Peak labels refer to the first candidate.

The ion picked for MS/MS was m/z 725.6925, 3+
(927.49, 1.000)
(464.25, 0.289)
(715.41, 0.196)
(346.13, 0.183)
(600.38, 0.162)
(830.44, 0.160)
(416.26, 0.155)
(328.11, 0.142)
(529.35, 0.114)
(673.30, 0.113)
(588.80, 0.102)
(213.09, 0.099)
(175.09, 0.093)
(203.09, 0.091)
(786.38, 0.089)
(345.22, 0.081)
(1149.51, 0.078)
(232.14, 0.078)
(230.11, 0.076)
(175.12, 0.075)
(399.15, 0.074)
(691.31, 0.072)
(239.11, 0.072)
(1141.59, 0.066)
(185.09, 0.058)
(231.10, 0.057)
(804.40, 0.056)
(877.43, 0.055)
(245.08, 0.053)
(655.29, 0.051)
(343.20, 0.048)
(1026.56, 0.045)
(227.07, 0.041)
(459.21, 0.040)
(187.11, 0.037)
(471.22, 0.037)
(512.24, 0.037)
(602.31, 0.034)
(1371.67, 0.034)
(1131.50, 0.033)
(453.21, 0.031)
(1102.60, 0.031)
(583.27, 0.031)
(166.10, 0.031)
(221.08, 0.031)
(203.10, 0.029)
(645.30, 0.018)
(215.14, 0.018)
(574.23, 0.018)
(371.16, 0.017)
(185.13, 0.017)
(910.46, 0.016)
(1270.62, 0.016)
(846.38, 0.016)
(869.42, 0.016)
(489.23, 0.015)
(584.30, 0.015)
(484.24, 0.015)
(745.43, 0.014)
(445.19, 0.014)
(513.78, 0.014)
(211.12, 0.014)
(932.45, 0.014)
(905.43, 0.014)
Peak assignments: y_1 at 175.12, y_2 at 232.14, y_3 at 345.22, y_4 at 416.26, y_5 at 529.35, y_6 at 600.38, y_7 at 715.41, y_8 at 830.44, y_9 at 927.49, y_9^2 at 464.25, y_10 at 1026.56, y_10^2 at 513.78, y_11 at 1141.59, y_12 at 1270.62, y_13 at 1371.67, b_2 at 203.09, b_8 at 691.31, b_9 at 804.40, b_10 at 905.43, b_12 at 1149.51, y_9-NH3 at 910.46, b_7-H2O at 574.23, b_8-H2O at 673.30, b_9-H2O at 786.38, b_12-H2O at 1131.50, a_2 at 175.09, internal-PD-CO at 185.09, internal-AL at 185.13, internal-SV at 187.11, internal-TE-CO at 203.10, internal-PD at 213.09, internal-IT at 215.14, internal-ED-H2O at 227.07, internal-TE at 231.10, internal-ED at 245.08, internal-PDD at 328.11, internal-TED at 346.13, internal-PDDA at 399.15, internal-ITED at 459.21, internal-PDDAL at 512.24, internal-PDDALA at 583.27
Peptide matches:
#1 AMTGSGSVITEDVPDDALALGR (confidence 0.99)
PTMs: none
Error: +1.5 ppm
Matched intensity: 84%
Cleavages seen: 15 of 21
Protein: Bifunctional protein GlmU (glmU, A1AZN6)
Protein positions: 402-423
Taxon: Paracoccus denitrificans
Measured neutral mass: 2174.056 Da

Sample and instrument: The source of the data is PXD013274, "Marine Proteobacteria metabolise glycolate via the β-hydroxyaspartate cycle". Sample origin: Paracoccus denitrificans PD1222. Experimental condition: strain: PD1222; material: cells; time: mid-exponential phase; extract: SDS lysate, tryptic peptides (SP3). The proteins underwent trypsin digestion. Spectrometer: Q Exactive.